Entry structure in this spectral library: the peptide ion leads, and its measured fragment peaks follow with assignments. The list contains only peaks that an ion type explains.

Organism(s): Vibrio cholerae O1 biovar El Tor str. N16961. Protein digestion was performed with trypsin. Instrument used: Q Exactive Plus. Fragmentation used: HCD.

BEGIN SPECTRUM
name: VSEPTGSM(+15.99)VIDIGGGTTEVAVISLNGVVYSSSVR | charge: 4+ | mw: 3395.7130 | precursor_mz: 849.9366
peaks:
- 102.055  8 [Imm-E]
- 136.075  18 [Imm-Y]
- 143.117  5 [IG-CO internal]
- 169.096  7 [b_2-H2O]
- 171.113  4 [IG internal]
- 175.118  13 [y_1]
- 187.106  7 [b_2]
- 201.123  23 [IS internal]
- 229.117  14 [ID internal]
- 231.096  5 [TE internal]
- 270.179  19 [VAV internal]
- 271.138  5 [NGV internal]
- 298.138  23 [b_3-H2O]
- 316.147  5 [b_3]
- 328.185  4 [VID internal]
- 448.249  18 [y_4]
- 514.250  5 [b_5]
- 535.283  24 [y_5]
- 698.340  73 [y_6]
- 797.412  100 [y_7]
- 805.335  21 [b_8]
- 896.475  13 [y_8]
- 904.398  27 [b_9]
- 953.496  38 [y_9]
- 1017.483  20 [b_10]
- 1050.513  7 [y_10-NH3]
- 1067.543  49 [y_10]
- 1132.507  30 [b_11]
- 1181.628  7 [y_24-H2O^2]
- 1245.590  6 [b_12]
- 1267.660  42 [y_12]
- 1380.747  25 [y_13]
END SPECTRUM
Confidence: 0.99

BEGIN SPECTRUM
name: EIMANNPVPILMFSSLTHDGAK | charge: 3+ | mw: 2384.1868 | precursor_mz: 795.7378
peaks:
- 104.053  51 [Imm-M]
- 120.080  26 [Imm-F]
- 129.065  7 [GA internal]
- 129.102  11 [y_1-H2O]
- 147.112  8 [y_1]
- 169.133  35 [PV-CO internal]
- 175.089  8 [MA-CO internal]
- 183.149  29 [PI-CO internal]
- 186.087  9 [AN internal]
- 197.128  32 [PV internal]
- 203.084  9 [MA internal]
- 211.143  32 [PI internal]
- 212.102  10 [NP internal]
- 215.138  100 [a_2]
- 225.122  12 [b_2-H2O]
- 229.092  17 [NN internal]
- 243.133  59 [b_2]
- 275.170  14 [y_3]
- 300.127  10 [ANN internal]
- 311.170  16 [NPV internal]
- 317.126  15 [MAN internal]
- 324.227  31 [PIL internal]
- 326.143  11 [NNP internal]
- 356.162  39 [b_3-H2O]
- 374.173  15 [b_3]
- 390.197  9 [y_4]
- 407.265  7 [PVPI internal]
- 427.200  9 [b_4-H2O]
- 431.169  11 [MANN internal]
- 455.267  10 [PILM internal]
- 520.348  7 [PVPIL internal]
- 527.255  17 [y_5]
- 628.301  30 [y_6]
- 653.825  13 [y_12^2]
- 655.283  9 [b_6-H2O]
- 656.271  10 [b_6-NH3]
- 673.294  14 [b_6]
- 741.386  12 [y_7]
- 758.892  85 [y_14^2]
- 808.430  7 [y_15^2]
- 828.418  24 [y_8]
- 856.952  19 [y_16^2]
- 915.450  45 [y_9]
- 1062.518  50 [y_10]
- 1193.558  41 [y_11]
- 1306.642  31 [y_12]
- 1516.777  88 [y_14]
END SPECTRUM
Confidence: 0.99